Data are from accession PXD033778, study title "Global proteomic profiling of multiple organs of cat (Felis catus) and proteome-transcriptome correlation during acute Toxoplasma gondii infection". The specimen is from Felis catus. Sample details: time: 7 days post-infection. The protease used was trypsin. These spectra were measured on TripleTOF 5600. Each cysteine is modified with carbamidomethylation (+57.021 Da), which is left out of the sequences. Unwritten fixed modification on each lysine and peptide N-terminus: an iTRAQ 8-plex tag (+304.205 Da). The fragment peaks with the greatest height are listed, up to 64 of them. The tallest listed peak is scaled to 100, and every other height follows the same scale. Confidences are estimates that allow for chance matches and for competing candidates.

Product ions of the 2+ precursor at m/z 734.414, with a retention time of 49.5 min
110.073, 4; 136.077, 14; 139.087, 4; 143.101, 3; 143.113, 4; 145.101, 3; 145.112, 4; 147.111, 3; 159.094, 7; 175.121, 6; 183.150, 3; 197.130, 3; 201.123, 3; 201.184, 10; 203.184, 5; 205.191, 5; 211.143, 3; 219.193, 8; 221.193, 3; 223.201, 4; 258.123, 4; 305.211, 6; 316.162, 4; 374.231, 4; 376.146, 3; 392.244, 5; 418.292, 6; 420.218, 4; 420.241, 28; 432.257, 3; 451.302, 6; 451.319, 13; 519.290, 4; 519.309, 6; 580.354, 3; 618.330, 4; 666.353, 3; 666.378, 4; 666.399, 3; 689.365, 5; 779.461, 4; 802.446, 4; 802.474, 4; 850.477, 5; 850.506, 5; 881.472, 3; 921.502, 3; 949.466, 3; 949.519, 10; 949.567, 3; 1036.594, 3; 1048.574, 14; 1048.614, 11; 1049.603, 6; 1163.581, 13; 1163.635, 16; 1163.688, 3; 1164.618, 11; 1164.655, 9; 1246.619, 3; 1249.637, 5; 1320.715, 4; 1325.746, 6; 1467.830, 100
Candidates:
1. DVFLAWVASR (prob. 0.99)
Chemical formula: C62[13C]7H106N17[15N]O17
Calculated mass: 1466.8189 Da
Explained intensity: 46%
Cleavages seen: 7 of 9
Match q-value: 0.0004
Stretches of unproven order: V7-S9
Ions assigned:
175.121	y1
432.257	y4
618.330	y5
689.365	y6
802.446	y7
949.519	y8
1048.614	y9
420.241	b1
519.309	b2
666.378	b3
779.461	b4
850.506	b5
1036.594	b6
316.162	y3-NH3
392.244	a1
1467.830	prec
159.094	Imm-W
305.211	tag ion